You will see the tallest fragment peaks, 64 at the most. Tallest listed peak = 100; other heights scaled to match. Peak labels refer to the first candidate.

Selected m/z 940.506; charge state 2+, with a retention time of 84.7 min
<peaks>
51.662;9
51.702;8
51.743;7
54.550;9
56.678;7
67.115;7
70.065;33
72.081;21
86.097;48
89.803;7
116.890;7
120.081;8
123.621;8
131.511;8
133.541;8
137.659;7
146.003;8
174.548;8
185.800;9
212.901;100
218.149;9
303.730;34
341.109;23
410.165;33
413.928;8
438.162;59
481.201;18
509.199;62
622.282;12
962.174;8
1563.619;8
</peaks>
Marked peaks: {"218.149": "y2", "341.109": "b3", "438.162": "b4", "509.199": "b5", "622.282": "b6", "410.165": "a4", "481.201": "a5", "70.065": "imm P", "72.081": "imm V", "86.097": "imm L/I"}
Peptide: [Gln->pyro-Glu]-QDNPAIILADTSVDILAK [0.90]
Modified residues: cyclisation to pyroglutamate on the N-terminus | Chemical formula: C83H138N20O29 | Theoretical neutral mass: 1878.9939 Da | Matched intensity: 53% | Protein's organism: Fructobacillus tropaeoli | Neutral mass: 1878.997 Da

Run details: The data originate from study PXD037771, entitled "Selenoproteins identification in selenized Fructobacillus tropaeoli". The sample material stems from Fructobacillus tropaeoli. Recorded for this sample: strain: CRL 2034; material: cell-free extract; medium: MRSf; time: 24 h growth; extract: size-exclusion chromatography selenium peak fraction, trypsin digest. The digesting enzyme was trypsin. Spectra from Q Exactive HF, fragmentation method HCD.